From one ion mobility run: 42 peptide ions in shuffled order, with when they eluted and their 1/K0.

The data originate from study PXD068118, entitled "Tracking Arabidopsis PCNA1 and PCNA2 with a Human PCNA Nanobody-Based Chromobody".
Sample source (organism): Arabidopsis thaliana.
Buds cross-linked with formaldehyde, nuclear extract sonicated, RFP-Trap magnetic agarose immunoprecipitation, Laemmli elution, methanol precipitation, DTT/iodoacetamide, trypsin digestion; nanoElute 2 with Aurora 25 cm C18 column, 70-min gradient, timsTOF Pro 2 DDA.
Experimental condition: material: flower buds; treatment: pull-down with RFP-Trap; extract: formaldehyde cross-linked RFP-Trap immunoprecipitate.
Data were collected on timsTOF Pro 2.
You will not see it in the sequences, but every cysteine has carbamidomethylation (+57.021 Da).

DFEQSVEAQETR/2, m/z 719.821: 23.0 min, 1/K0 0.974
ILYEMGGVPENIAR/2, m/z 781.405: 50.1 min, 1/K0 1.035
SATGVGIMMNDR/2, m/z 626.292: 31.2 min, 1/K0 0.925
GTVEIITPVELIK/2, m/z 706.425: 71.1 min, 1/K0 0.994
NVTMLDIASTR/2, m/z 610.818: 45.3 min, 1/K0 0.907
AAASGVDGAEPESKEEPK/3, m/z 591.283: 12.3 min, 1/K0 0.881
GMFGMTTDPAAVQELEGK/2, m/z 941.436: 62.9 min, 1/K0 1.133
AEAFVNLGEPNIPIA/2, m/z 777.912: 72.0 min, 1/K0 1.023
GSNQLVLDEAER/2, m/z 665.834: 26.8 min, 1/K0 0.946
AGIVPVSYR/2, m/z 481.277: 31.7 min, 1/K0 0.840
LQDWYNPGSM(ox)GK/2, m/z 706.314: 28.3 min, 1/K0 0.959
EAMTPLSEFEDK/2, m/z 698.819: 48.9 min, 1/K0 0.987
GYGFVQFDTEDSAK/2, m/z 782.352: 46.4 min, 1/K0 1.068
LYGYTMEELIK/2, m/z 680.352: 59.8 min, 1/K0 0.979
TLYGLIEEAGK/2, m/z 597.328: 53.3 min, 1/K0 0.911
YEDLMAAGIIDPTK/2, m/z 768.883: 58.8 min, 1/K0 1.027
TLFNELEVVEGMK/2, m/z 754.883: 70.2 min, 1/K0 1.027
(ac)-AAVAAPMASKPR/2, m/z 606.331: 23.9 min, 1/K0 0.979
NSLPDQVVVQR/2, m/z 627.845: 27.7 min, 1/K0 0.928
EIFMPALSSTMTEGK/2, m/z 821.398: 62.9 min, 1/K0 1.065
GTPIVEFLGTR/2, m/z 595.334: 60.3 min, 1/K0 0.907
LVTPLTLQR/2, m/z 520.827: 44.7 min, 1/K0 0.851
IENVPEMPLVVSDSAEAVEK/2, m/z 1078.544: 63.8 min, 1/K0 1.223
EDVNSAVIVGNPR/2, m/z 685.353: 26.0 min, 1/K0 0.972
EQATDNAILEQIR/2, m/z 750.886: 43.3 min, 1/K0 0.988
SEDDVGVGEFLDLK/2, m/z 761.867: 65.8 min, 1/K0 1.008
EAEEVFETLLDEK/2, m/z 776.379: 67.2 min, 1/K0 1.033
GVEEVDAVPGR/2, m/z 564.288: 20.3 min, 1/K0 0.856
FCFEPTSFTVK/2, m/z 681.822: 59.3 min, 1/K0 0.942
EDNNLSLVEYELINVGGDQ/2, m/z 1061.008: 74.5 min, 1/K0 1.196
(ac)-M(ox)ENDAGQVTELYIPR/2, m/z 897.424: 54.9 min, 1/K0 1.117
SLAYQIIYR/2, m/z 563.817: 46.3 min, 1/K0 0.869
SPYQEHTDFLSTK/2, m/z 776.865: 25.9 min, 1/K0 1.043
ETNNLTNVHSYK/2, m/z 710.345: 15.0 min, 1/K0 0.995
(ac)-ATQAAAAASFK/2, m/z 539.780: 29.7 min, 1/K0 0.892
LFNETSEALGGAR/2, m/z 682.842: 33.2 min, 1/K0 0.958
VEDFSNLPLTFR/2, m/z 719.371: 65.1 min, 1/K0 0.992
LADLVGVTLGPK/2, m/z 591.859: 55.6 min, 1/K0 0.899
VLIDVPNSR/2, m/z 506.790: 32.4 min, 1/K0 0.843
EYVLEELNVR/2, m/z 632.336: 52.4 min, 1/K0 0.949
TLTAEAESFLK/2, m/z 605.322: 53.8 min, 1/K0 0.926
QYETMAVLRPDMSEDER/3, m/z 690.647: 40.6 min, 1/K0 0.877